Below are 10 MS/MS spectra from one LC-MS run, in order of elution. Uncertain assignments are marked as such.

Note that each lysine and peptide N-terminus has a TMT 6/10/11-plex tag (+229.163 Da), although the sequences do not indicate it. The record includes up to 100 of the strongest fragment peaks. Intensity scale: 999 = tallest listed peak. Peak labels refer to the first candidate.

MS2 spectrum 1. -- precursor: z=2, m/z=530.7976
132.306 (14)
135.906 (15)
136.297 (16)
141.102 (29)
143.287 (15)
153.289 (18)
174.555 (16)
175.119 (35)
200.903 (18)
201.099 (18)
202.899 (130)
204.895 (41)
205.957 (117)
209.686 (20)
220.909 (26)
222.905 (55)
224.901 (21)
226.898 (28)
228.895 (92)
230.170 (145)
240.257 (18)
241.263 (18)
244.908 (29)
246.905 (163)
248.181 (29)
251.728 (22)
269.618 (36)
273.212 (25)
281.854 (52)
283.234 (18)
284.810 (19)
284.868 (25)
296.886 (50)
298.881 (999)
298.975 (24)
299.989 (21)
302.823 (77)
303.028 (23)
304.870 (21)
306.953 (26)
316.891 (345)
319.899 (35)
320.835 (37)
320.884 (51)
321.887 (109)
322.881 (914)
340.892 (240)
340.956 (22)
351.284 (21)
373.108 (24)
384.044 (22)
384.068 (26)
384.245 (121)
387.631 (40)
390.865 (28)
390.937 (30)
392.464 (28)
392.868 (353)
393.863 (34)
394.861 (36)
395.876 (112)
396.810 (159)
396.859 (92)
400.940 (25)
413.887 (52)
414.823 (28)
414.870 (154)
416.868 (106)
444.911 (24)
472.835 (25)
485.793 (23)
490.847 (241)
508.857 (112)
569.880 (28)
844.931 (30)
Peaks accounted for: none made
Call: no confident match

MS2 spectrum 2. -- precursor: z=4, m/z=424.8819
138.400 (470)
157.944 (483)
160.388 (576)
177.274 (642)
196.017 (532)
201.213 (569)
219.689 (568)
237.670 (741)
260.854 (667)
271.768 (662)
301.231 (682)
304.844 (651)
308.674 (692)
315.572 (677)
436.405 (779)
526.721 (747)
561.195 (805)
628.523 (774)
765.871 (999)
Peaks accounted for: none made
Call: unassigned

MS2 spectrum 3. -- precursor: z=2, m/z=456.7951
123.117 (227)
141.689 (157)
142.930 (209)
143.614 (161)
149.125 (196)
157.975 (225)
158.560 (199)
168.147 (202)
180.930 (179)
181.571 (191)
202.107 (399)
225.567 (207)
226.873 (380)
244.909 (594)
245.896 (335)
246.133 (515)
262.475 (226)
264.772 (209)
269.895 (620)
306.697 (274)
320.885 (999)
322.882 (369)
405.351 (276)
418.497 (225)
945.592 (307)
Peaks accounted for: none made
Call: not identified

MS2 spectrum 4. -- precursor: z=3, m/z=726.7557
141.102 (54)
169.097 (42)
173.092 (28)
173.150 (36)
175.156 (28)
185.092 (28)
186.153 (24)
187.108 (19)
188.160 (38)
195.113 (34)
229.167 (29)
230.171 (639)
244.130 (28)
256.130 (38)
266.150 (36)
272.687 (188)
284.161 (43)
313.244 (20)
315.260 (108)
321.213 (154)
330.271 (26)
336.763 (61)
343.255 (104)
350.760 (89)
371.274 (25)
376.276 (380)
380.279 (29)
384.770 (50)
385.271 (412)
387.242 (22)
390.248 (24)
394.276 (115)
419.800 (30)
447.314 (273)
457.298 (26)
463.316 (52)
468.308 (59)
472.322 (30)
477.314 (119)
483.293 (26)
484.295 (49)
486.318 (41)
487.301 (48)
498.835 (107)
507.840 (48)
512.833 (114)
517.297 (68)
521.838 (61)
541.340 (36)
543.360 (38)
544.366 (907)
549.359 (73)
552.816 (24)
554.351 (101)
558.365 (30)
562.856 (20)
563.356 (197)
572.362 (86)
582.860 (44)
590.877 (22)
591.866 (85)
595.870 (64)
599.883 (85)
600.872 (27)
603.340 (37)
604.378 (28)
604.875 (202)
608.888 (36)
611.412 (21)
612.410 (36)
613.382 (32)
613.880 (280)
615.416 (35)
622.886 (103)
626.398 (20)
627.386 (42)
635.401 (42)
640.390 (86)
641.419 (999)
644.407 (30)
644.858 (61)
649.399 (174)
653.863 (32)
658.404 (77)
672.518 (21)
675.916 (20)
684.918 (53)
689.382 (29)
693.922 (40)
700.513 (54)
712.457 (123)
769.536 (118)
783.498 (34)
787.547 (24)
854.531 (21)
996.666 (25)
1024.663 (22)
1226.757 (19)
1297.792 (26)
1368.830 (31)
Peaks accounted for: 141.10 (int AP-CO), 169.10 (int AP), 173.09 (int AT), 185.09 (int SP), 195.11 (int PP), 230.17 (whole tag), 244.13 (int TAA), 266.15 (int APP), 272.69 (y3(2+)), 315.26 (a1), 321.21 (y4(2+)), 343.26 (b1), 350.76 (b2(2+)), 376.28 (y1), 385.27 (b3-H2O(2+)), 394.28 (b3(2+)), 447.31 (y2), 477.31 (b5-H3PO4(2+)), 512.83 (b6-H3PO4(2+)), 517.30 (b5-H2O(2+)), 544.37 (y3), 552.82 (b6-H2O(2+)), 563.36 (b7-H3PO4(2+)), 603.34 (b7-H2O(2+)), 613.88 (b8-H3PO4(2+)), 641.42 (y4), 649.40 (b9-H3PO4(2+)), 653.86 (b8-H2O(2+)), 672.52 (a2), 684.92 (b10-H3PO4(2+)), 689.38 (b9-H2O(2+)), 700.51 (b2), 712.46 (y5), 769.54 (b3-H2O), 783.50 (y6), 787.55 (b3), 854.53 (y7), 1024.66 (b6-H3PO4), 1226.76 (b8-H3PO4), 1297.79 (b9-H3PO4), 1368.83 (b10-H3PO4)
Call: IKSPS(ph)ATTAAAPPAK
Confidence: 35%
Could also be: IKS(ph)PSATTAAAPPAK, probability 30%; IKSPSAT(ph)TAAAPPAK, probability 20%; IKSPSATT(ph)AAAPPAK, probability 10%
The fragments leave the site open.

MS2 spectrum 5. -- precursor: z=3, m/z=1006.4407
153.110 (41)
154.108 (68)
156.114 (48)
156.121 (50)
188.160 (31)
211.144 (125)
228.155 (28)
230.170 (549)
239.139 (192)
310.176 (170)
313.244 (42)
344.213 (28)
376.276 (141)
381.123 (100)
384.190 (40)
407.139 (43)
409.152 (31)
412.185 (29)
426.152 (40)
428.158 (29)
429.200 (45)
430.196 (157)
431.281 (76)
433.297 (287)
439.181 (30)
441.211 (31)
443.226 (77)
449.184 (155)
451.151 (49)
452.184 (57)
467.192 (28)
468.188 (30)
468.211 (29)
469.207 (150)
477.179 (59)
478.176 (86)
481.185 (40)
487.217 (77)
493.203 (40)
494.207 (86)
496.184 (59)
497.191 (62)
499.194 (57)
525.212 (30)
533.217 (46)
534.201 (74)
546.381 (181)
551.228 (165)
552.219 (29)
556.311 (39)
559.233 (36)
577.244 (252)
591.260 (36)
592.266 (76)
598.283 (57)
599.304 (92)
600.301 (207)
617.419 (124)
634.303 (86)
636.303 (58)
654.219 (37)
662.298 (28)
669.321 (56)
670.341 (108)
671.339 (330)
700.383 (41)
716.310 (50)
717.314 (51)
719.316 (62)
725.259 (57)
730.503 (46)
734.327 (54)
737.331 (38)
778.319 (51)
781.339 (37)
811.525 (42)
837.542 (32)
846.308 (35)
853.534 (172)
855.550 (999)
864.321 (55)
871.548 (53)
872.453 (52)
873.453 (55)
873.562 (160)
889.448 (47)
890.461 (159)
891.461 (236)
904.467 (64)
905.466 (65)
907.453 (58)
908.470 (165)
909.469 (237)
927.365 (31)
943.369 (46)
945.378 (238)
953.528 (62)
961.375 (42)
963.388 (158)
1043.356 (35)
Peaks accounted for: none made
Call: unassigned

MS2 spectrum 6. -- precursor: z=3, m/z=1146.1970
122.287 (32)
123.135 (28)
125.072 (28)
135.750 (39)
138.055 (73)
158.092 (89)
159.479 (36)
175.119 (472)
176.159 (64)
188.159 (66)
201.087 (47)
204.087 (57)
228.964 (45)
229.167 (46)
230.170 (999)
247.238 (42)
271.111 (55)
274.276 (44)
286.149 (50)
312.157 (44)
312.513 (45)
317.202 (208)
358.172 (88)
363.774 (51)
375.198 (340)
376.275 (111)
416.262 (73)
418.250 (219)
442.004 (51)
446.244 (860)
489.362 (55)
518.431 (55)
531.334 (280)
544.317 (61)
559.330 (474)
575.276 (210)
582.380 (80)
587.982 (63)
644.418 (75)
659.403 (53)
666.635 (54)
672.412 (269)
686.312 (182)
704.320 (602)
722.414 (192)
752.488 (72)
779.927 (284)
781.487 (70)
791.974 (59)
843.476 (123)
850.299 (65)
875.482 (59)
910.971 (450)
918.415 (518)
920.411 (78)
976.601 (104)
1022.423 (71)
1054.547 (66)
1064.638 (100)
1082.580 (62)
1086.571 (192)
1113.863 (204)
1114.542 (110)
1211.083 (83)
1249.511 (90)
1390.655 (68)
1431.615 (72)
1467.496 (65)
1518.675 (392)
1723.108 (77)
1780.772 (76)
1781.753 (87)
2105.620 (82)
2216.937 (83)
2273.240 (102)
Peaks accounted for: 158.09 (y1-NH3), 175.12 (y1), 201.09 (int EA), 230.17 (whole tag), 286.15 (y2-H2O), 317.20 (b1), 358.17 (y3-NH3), 375.20 (y3), 418.25 (a2), 446.24 (b2), 531.33 (a3), 559.33 (b3), 575.28 (y5), 644.42 (a4), 672.41 (b4), 686.31 (y6-H2O), 704.32 (y6), 722.41 (b9(2+)), 779.93 (b10(2+)), 843.48 (b6), 910.97 (b12(2+)), 918.42 (y8), 1086.57 (b8), 1211.08 (b18-H3PO4(2+)), 1249.51 (y11), 1431.62 (y13-H3PO4)
Call: SEIIGNQDKDFDSIS(ph)SEDVDEAEAER
Confidence: 75%
Could also be: SEIIGNQDKDFDSISS(ph)EDVDEAEAER, probability 20%
The fragments leave the site open.

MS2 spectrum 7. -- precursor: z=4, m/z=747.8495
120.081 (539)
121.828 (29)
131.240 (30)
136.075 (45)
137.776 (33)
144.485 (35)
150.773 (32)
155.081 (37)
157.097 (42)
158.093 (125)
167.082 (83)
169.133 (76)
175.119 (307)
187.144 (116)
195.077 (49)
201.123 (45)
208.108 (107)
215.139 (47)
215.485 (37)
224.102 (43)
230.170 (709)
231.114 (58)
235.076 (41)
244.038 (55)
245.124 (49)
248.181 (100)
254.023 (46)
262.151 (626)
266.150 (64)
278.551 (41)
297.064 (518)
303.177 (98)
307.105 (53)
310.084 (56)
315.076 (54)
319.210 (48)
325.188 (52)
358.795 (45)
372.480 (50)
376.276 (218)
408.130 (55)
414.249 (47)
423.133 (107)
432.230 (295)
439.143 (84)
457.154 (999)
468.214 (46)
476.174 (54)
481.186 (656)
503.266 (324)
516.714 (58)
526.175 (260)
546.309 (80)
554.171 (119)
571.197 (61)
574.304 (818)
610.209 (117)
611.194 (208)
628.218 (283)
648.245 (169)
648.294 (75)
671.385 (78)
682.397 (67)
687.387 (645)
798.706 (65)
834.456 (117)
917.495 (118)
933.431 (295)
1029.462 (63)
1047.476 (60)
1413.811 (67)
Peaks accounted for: 120.08 (imm F), 158.09 (y1-NH3), 175.12 (y1), 230.17 (whole tag), 245.12 (y2-NH3), 262.15 (y2), 325.19 (int PVQ), 432.23 (b2), 503.27 (b3), 546.31 (a4), 574.30 (b4), 648.29 (y6), 687.39 (b5), 834.46 (b6), 917.50 (b7-H3PO4), 933.43 (y9), 1029.46 (y10-H2O), 1047.48 (y10)
Call: SDAALFT(ph)LEEGSSPVQNPSTAAEDSR
Confidence: 70%
Could also be: SDAALFTLEEGSS(ph)PVQNPSTAAEDSR, probability 15%; another sequence or form, probability 15%
The fragments leave the site open.

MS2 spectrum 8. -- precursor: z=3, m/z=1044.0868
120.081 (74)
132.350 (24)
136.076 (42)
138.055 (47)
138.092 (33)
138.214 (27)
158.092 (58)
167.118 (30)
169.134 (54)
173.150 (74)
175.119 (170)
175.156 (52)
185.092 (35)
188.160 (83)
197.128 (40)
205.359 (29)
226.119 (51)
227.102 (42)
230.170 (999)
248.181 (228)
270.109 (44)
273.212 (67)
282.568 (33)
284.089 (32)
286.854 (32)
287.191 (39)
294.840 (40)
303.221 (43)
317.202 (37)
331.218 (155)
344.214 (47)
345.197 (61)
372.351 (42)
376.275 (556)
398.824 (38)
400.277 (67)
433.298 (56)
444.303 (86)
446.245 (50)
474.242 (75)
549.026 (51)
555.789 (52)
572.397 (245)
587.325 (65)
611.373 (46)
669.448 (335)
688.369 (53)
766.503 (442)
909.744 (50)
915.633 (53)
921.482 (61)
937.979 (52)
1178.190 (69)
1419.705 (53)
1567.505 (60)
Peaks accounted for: none made
Call: unknown

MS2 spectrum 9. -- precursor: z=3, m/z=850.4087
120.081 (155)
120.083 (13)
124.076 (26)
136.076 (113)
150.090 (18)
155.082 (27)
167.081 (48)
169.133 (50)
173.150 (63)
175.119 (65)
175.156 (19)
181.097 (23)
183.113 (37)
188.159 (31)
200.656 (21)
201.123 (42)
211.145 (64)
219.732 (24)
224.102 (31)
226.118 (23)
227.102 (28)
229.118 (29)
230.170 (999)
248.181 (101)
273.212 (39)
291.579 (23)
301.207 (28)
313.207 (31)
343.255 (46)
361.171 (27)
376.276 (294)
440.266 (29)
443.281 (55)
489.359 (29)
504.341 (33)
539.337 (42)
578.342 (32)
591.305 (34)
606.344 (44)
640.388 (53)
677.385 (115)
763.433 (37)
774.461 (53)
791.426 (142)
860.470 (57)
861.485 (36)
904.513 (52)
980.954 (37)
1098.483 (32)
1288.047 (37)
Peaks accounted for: none made
Call: unassigned

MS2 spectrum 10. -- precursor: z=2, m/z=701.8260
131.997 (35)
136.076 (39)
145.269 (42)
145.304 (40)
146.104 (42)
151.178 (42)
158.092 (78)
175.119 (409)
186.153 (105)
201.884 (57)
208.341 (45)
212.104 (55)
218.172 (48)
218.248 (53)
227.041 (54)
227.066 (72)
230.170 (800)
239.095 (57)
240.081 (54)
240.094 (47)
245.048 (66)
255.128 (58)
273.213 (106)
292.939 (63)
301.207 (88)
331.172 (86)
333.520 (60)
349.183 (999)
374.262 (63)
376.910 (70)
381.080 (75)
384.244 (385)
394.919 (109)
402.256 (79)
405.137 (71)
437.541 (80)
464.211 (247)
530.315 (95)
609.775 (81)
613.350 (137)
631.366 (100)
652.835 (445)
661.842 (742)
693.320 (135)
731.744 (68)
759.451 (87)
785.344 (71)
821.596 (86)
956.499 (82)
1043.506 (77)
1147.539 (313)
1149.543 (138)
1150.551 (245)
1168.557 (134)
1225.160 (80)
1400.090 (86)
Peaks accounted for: 158.09 (y1-NH3), 175.12 (y1), 230.17 (whole tag), 273.21 (a1), 301.21 (b1), 331.17 (y3-H2O), 349.18 (y3), 374.26 (a2), 384.24 (b2-H2O), 402.26 (b2), 464.21 (y4), 530.32 (b3), 613.35 (b4-H3PO4), 652.84 (prec-H3PO4(2+)), 693.32 (prec-NH3(2+)), 956.50 (b7-H3PO4)
Call: ATQT(ph)VEDSSR
Confidence: 90%
Could also be: AT(ph)QTVEDSSR, probability 10%
The fragments leave the site open.
Modified residues: phosphorylation on T4
Backbone bonds with an ion: 6 of 9
Source protein: Photosystem II reaction center protein H (psbH, P56780)

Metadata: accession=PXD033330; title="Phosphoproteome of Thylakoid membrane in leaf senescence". This one is from Arabidopsis thaliana. The study asks how the thylakoid kinase STN7 affects leaf senescence in Arabidopsis. Thylakoid membrane proteomes and phosphoproteomes from wild type and stn7 mutant leaves across senescence were compared using 6-plex TMT labelling, with all conditions mixed in each run. The sample: material: leaf thylakoid membrane; extract: phosphopeptides (Fe3+-NTA IMAC enrichment); fraction: 03. Proteolysis: trypsin. Instrument = Q Exactive.